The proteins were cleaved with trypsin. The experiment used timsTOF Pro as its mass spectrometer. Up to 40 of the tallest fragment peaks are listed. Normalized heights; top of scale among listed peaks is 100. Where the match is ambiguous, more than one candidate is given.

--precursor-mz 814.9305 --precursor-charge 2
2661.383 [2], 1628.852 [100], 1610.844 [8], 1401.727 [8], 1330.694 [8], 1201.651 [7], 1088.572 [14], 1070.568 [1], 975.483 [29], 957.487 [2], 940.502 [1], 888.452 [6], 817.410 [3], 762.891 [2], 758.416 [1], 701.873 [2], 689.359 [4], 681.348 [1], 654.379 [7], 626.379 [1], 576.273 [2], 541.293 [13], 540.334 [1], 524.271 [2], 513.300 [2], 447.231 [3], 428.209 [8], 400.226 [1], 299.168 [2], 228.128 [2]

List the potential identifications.
NLAELISAQLEYHK
Reliability: 99%

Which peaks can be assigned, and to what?
y3 447.231
y4 576.273
y5 689.359
y6 817.410
y7 888.452
y8 975.483
y9 1088.572
y10 1201.651
y11 1330.694
y12 1401.727
b3 299.168
b4 428.209
b5 541.293
b6 654.379
b9 940.502
y9-18 1070.568
b5-17 524.271
a5 513.300
a6 626.379
prec 1628.852